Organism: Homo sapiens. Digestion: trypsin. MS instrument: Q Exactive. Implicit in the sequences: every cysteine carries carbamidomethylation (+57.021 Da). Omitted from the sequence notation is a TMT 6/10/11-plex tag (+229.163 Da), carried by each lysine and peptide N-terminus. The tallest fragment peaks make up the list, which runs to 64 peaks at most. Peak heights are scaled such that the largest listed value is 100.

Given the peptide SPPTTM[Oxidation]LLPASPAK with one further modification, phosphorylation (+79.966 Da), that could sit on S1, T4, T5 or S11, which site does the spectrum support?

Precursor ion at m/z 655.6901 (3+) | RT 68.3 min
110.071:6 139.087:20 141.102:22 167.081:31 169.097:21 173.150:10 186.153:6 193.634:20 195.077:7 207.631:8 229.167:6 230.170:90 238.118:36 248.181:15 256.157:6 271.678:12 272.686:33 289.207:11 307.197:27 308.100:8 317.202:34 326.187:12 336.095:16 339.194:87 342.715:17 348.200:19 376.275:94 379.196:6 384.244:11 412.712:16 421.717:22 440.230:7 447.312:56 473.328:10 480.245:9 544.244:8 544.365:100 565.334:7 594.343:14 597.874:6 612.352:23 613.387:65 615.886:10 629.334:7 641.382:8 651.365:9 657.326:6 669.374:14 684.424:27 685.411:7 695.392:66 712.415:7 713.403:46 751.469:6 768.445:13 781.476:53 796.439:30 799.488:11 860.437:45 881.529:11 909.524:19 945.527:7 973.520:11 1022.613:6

The answer is S11, corresponding to SPPTTM[Oxidation]LLPAS[Phospho]PAK. Looking at b5 at 713.403, b6 at 860.437 and b7 at 973.520, the match is with S11, not with T5. Ion(s) b4 at 612.352, b5 at 713.403 and b6 at 860.437: match for S11, no match for T4. Supporting ion data: b1 at 317.202, b5 at 713.403 and b6 at 860.437. Fit: S11, not S1.

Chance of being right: 0.99
What each peak is:
y1: 376.275
y2: 447.312
y3: 544.365
y3^2: 272.686
y6^2: 440.230
b1: 317.202
b4: 612.352
b5: 713.403
b6: 860.437
b7: 973.520
y4-H3PO4: 613.387
y4-H3PO4^2: 307.197
y5-H3PO4: 684.424
y5-H3PO4^2: 342.715
y6-H3PO4: 781.476
b4-H2O: 594.343
b5-H2O: 695.392
b6-CH4SO: 796.439
b7-CH4SO: 909.524
b8-CH4SO: 1022.613
a1: 289.207
a5: 685.411
a7: 945.527
internal PA-CO: 141.102
internal PA: 169.097
internal PAS[Phospho]: 336.095
internal PPTTM[Oxidation]: 544.244
internal PPTTM[Oxidation]L: 657.326
cleaved tag: 230.170